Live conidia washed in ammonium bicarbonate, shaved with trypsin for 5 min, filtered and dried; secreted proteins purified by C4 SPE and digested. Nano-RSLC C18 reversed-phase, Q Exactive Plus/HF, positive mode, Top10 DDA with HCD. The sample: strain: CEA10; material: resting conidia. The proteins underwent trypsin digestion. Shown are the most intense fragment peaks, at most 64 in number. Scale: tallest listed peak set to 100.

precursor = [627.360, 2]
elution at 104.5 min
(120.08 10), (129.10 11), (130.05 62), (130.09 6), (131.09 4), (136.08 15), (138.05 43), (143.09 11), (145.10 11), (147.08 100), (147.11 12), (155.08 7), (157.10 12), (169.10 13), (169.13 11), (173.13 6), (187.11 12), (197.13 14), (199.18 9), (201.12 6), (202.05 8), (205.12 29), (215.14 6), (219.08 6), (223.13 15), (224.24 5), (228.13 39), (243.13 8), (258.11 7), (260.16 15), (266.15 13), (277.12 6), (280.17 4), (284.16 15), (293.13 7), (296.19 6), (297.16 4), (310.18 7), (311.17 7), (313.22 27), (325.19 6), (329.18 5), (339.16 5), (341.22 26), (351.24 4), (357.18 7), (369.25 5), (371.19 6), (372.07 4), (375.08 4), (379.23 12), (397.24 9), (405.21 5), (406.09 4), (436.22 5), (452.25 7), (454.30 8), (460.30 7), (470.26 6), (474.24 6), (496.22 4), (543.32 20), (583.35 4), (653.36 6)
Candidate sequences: {"GGLIIEQPVSIQ": "99%"}
Modifications: none
Share of listed intensity explained: 46%
Bond coverage: 6 of 11
Protein match: Beta-hexosaminidase (AFUA_8G05020, Q4WCB5)
Location: 166-177
Order not fixed by the main ion series: G1-L3, E6-Q7, P8-S10
Fragment assignments:
(120.08 10) none, (129.10 11) none, (130.05 62) y(1)-NH3, (130.09 6) none, (131.09 4) none, (136.08 15) none, (138.05 43) none, (143.09 11) none, (145.10 11) none, (147.08 100) y(1), (147.11 12) none, (155.08 7) none, (157.10 12) none, (169.10 13) none, (169.13 11) none, (173.13 6) none, (187.11 12) none, (197.13 14) none, (199.18 9) none, (201.12 6) none, (202.05 8) none, (205.12 29) none, (215.14 6) none, (219.08 6) none, (223.13 15) none, (224.24 5) none, (228.13 39) b(3), (243.13 8) y(2)-NH3, (258.11 7) none, (260.16 15) y(2), (266.15 13) int. PVS-H2O, (277.12 6) none, (280.17 4) none, (284.16 15) int. PVS, (293.13 7) none, (296.19 6) none, (297.16 4) none, (310.18 7) none, (311.17 7) none, (313.22 27) a(4), (325.19 6) int. QPV, (329.18 5) y(3)-H2O, (339.16 5) none, (341.22 26) b(4), (351.24 4) none, (357.18 7) none, (369.25 5) none, (371.19 6) int. IEQ, (372.07 4) none, (375.08 4) none, (379.23 12) none, (397.24 9) int. PVSI, (405.21 5) none, (406.09 4) none, (436.22 5) none, (452.25 7) none, (454.30 8) b(5), (460.30 7) none, (470.26 6) none, (474.24 6) none, (496.22 4) none, (543.32 20) y(5), (583.35 4) none, (653.36 6) y(6)-H2O